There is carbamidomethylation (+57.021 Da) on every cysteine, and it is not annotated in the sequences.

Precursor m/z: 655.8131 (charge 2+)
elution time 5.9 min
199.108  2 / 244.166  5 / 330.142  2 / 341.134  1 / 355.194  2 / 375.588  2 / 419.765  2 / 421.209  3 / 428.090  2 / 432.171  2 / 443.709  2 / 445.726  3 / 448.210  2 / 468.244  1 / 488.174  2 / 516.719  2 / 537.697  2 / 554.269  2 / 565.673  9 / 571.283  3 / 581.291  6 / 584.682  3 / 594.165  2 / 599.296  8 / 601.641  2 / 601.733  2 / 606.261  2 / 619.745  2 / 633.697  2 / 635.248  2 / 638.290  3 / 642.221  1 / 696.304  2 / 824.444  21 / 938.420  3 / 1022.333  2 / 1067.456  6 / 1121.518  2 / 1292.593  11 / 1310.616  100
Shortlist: {"GNGEEPKPEEPK": "90%"}
Mods: none | Error: -2.6 ppm | Backbone bonds with an ion: 4 of 11 | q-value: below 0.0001 | Neutral mass: 1309.612 Da
Interpreted peaks: 244.166 [y2]; 599.296 [y5]; 824.444 [y7]; 938.420 [b9]; 1067.456 [b10]; 355.194 [y3-H2O]; 581.291 [y5-H2O]; 468.244 [y8-H2O++]; 1121.518 [y10-H2O]; 1310.616 [p]

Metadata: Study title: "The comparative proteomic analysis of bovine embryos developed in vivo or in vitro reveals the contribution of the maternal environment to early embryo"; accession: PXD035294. Taxon: Bos taurus. Proteins were cut into peptides with trypsin. Spectra from timsTOF.